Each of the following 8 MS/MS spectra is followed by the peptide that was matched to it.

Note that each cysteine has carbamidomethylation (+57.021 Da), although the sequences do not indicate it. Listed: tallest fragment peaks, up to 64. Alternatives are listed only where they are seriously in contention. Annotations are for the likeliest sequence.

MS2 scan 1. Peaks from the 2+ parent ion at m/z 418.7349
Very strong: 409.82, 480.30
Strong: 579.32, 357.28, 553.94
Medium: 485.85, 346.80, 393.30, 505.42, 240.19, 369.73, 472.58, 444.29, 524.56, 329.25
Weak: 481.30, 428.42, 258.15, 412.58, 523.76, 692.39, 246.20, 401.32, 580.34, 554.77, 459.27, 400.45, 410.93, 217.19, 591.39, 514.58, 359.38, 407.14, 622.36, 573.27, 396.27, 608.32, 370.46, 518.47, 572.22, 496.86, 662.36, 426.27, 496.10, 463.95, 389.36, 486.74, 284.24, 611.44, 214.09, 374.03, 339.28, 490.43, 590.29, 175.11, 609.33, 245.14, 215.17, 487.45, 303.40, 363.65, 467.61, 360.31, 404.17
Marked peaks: 246.20 (y2 +AR); 393.30 (y3 +F); 480.30 (y4 +S); 579.32 (y5 +V); 692.39 (y6 +L); 346.80 (y6++); 258.15 (b3 +GSL); 357.28 (b4 +V); 444.29 (b5 +S); 591.39 (b6 +F); 662.36 (b7 +A); 240.19 (b3-H2O); 339.28 (b4-H2O); 426.27 (b5-H2O); 573.27 (b6-H2O); 329.25 (a4); 409.82 (precursor-H2O++); 481.30 (y4 13C); 580.34 (y5 13C)
Suggested sequence: GSLVSFAR
Reliability: 99%
PTMs: none
Backbone bonds with an ion: 6 of 7
Order taken from the database: G1-S2

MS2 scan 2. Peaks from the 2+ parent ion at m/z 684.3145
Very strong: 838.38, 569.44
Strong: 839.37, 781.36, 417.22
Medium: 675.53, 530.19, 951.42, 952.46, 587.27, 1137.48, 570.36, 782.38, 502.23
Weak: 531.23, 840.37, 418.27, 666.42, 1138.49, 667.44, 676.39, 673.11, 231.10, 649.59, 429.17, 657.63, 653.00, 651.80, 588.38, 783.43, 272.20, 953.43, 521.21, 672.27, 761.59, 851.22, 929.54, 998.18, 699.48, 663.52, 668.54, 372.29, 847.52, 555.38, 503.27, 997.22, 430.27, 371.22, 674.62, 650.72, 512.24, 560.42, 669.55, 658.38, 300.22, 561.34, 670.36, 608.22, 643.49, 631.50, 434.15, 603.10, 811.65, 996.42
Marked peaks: 434.15 (y4); 521.21 (y5 +S); 781.36 (y7 +PY); 838.38 (y8 +G); 951.42 (y9 +I); 1137.48 (y10 +W); 569.44 (y10++); 231.10 (b2 +TE); 417.22 (b3 +W); 530.19 (b4 +I); 587.27 (b5 +G); 847.52 (b7 +PY); 512.24 (b4-H2O); 502.23 (a4); 675.53 (precursor-H2O++); 418.27 (b3 13C); 531.23 (b4 13C); 588.38 (b5 13C); 782.38 (y7 13C); 839.37 (y8 13C); 952.46 (y9 13C); 1138.49 (y10 13C)
Suggested sequence: TEWIGPYSDGSR
Reliability: 99%
PTMs: none
Backbone bonds with an ion: 6 of 11
Order taken from the database: T1-E2, P6-Y7, D9-R12

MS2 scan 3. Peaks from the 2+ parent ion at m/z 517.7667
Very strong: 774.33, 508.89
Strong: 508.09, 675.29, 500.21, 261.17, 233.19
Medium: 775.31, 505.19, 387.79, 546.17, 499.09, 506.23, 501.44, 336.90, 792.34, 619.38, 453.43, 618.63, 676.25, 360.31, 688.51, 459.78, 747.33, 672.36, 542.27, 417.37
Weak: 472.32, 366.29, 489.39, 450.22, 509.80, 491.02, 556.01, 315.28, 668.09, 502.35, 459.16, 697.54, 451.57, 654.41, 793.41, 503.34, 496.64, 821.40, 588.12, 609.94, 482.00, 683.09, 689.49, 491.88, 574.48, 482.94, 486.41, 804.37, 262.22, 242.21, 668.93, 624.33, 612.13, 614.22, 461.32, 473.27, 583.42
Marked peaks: 417.37 (y3 +NQR); 546.17 (y4 +E); 675.29 (y5 +E); 774.33 (y6 +V); 387.79 (y6++); 261.17 (b2 +FL); 360.31 (b3 +V); 489.39 (b4 +E); 233.19 (a2); 461.32 (a4); 508.89 (precursor-H2O++); 676.25 (y5 13C); 775.31 (y6 13C)
Suggested sequence: FLVEENQR
Reliability: 95%
PTMs: none
Backbone bonds with an ion: 4 of 7
Organism: Magallana gigas
Order taken from the database: F1-L2, N6-R8

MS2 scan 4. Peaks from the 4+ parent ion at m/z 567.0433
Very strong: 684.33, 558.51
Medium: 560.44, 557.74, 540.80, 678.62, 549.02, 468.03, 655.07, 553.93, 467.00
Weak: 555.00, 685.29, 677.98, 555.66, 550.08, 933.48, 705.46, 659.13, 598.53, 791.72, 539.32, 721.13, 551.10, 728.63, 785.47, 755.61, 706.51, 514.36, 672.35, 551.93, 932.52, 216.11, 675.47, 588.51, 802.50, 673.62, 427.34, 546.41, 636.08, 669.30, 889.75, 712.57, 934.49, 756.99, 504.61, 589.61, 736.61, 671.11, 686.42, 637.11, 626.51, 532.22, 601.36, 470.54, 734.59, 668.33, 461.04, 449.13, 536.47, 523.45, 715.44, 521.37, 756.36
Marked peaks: 655.07 (y11++); 705.46 (y12++ +T); 216.11 (b2 +SQ); 684.33 (b7); 685.29 (b7 13C)
Suggested sequence: SQSGKPVATTIQTATEFFSHK
Reliability: 90%
PTMs: none
Backbone bonds with an ion: 4 of 20
Order taken from the database: S1-Q2, S3-V7, A8-T9, I11-K21

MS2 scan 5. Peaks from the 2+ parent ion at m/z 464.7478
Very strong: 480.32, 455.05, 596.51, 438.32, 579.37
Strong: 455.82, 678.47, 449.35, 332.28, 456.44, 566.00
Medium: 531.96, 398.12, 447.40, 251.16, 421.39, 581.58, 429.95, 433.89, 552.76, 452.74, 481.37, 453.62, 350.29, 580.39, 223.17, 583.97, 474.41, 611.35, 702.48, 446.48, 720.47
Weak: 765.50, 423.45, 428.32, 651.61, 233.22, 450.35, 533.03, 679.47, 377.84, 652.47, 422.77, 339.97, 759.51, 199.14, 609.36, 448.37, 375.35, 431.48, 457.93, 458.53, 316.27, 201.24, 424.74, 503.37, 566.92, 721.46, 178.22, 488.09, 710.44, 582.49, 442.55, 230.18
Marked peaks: 480.32 (y4); 579.37 (y5 +V); 678.47 (y6 +V); 765.50 (y7 +S); 251.16 (b2 +YS); 350.29 (b3 +V); 449.35 (b4 +V); 233.22 (b2-H2O); 332.28 (b3-H2O); 223.17 (a2); 450.35 (b4 13C); 481.37 (y4 13C); 580.39 (y5 13C); 679.47 (y6 13C)
Suggested sequence: YSVVGFTR
Reliability: 98%
PTMs: none
Backbone bonds with an ion: 4 of 7
Order taken from the database: G5-R8

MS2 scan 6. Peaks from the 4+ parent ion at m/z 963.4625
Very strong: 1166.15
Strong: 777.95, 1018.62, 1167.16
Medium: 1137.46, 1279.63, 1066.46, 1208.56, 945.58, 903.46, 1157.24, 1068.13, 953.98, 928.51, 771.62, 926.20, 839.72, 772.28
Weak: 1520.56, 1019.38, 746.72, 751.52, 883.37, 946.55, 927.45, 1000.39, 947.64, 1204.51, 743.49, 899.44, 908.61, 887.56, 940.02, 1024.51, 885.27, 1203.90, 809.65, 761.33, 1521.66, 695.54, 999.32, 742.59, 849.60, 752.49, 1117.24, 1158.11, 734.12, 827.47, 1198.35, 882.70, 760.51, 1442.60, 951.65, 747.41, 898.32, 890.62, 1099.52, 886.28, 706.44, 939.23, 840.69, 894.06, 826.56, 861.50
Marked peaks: 1018.62 (y18++); 1068.13 (y19++ +V); 1166.15 (y21++ +PV); 777.95 (y21+++); 861.50 (b7); 1520.56 (b13); 908.61 (b16++ +PVV); 1157.24 (y21-H2O++); 1521.66 (b13 13C)
Suggested sequence: LQDYGFHSPTTSWPVVGTLM(+15.99)VEPTESEDKAELDR
Reliability: 90%
PTMs: oxidation on M20
Backbone bonds with an ion: 4 of 33
Order taken from the database: L1-H7, S8-W13, P14-V15, G17-R34

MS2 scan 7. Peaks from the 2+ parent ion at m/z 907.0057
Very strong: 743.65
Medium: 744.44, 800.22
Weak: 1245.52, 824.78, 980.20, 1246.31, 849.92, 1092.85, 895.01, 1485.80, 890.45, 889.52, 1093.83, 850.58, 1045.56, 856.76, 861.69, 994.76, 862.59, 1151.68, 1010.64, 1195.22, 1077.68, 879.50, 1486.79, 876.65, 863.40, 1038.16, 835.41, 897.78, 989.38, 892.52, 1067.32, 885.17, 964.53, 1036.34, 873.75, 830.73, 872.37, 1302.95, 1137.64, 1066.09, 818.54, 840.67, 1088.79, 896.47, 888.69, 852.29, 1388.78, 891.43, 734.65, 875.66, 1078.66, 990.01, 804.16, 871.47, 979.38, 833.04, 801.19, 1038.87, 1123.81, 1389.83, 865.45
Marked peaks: 835.41 (y7); 964.53 (y8 +E); 1077.68 (y9 +L); 1485.80 (y13); 743.65 (y13++); 800.22 (y14++ +I); 818.54 (y7-NH3); 1078.66 (y9 13C); 1486.79 (y13 13C)
Suggested sequence: VDIPPTLLEIAEDFIK
Reliability: 85%
PTMs: none
Backbone bonds with an ion: 5 of 15
Organism: Magallana gigas
Order taken from the database: V1-D2, P4-L7, I10-K16

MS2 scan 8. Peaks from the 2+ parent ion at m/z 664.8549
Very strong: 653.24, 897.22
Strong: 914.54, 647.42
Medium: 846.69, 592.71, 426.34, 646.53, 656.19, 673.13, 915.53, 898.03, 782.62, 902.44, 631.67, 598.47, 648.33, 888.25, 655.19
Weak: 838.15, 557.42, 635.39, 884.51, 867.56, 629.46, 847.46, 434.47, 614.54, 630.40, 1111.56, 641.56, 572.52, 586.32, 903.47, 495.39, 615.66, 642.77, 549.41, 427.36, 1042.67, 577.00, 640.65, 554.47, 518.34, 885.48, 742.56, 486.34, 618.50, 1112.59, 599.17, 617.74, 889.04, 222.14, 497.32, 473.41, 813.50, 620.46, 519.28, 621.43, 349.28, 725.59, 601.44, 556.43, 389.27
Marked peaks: 914.54 (y8); 1042.67 (y9 +K); 1111.56 (b10); 495.39 (b5-NH3); 656.19 (precursor-H2O++); 915.53 (y8 13C); 1112.59 (b10 13C)
Suggested sequence: TGQKPEVIEEAK
Reliability: 95%
PTMs: none
Backbone bonds with an ion: 3 of 11
Order taken from the database: T1-Q3, P5-E10, A11-K12

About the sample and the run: The sample is from Magallana gigas. enzyme=trypsin. Fragment m/z values are accurate only to about 0.5.